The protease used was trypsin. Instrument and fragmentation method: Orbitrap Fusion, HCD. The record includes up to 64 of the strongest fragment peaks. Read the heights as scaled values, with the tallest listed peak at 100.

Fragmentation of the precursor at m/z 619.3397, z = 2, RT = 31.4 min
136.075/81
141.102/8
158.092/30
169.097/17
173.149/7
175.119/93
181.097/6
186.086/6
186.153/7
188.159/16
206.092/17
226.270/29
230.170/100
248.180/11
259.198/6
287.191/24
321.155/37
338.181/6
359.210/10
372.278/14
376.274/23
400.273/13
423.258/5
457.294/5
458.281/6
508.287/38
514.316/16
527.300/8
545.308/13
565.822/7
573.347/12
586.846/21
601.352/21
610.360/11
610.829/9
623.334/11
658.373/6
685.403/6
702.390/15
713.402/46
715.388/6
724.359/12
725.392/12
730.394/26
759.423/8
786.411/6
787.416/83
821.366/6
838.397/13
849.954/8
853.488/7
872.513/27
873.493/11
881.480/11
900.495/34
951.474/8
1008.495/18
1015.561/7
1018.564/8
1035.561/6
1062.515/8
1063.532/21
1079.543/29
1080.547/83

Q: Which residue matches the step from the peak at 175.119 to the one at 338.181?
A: The spacing of 163.062 matches tyrosine (Y), whose residue mass is 163.063.

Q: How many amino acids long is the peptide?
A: 9 residues.

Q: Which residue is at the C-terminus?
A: That is arginine (R).

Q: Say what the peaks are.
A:
y1 +R 175.119
y2 +Y 338.181
y4 +GL 508.287
y6 +SE 724.359
y7 +N 838.397
y8 +L 951.474
b1 +[TMT6plex]-G 287.191
b2 +L 400.273
b3 +N 514.316
b4 +S 601.352
b5 +E 730.394
b6 +G 787.416
b7 +L 900.495
y1-NH3 158.092
y2-NH3 321.155
y7-NH3 821.366
a1 259.198
a2 372.278
precursor-NH3²⁺ 610.829
imm Y 136.075
intact tag 230.170

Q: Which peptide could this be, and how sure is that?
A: [TMT6plex]-GLNSEGLYR 0.99

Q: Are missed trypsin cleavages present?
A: Zero missed sites.